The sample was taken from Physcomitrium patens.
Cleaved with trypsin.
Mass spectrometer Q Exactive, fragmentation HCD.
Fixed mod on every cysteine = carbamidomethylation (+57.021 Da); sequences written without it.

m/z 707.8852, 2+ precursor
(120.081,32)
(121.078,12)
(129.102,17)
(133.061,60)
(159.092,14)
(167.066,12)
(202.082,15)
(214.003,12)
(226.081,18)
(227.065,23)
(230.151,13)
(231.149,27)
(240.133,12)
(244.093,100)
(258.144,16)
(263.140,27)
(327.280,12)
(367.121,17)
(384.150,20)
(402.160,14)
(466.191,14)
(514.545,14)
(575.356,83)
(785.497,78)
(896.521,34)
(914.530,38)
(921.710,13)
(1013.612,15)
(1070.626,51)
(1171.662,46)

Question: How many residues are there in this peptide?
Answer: It contains 13 residues.

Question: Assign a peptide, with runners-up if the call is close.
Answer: DQTGVEPLPFLAK
Probability correct: 99%

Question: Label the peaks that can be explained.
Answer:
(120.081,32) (imm(F))
(121.078,12) (unassigned)
(129.102,17) (y1-H2O)
(133.061,60) (unassigned)
(159.092,14) (unassigned)
(167.066,12) (unassigned)
(202.082,15) (unassigned)
(214.003,12) (unassigned)
(226.081,18) (b2-H2O)
(227.065,23) (b2-NH3)
(230.151,13) (unassigned)
(231.149,27) (unassigned)
(240.133,12) (TGV-H2O internal)
(244.093,100) (b2)
(258.144,16) (TGV internal)
(263.140,27) (unassigned)
(327.280,12) (unassigned)
(367.121,17) (unassigned)
(384.150,20) (b4-H2O)
(402.160,14) (b4)
(466.191,14) (unassigned)
(514.545,14) (unassigned)
(575.356,83) (y5)
(785.497,78) (y7)
(896.521,34) (y8-H2O)
(914.530,38) (y8)
(921.710,13) (unassigned)
(1013.612,15) (y9)
(1070.626,51) (y10)
(1171.662,46) (y11)

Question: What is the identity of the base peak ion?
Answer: m/z 244.093 is assigned as b2, that is, the first 2 residues (DQ), charge 1+.

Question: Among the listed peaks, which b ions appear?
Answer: b2 and b4.

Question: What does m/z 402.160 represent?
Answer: You are looking at b4 at m/z 402.160, which corresponds to the first 4 residues (DQTG), charge 1+.

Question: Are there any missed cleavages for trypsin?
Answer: Zero.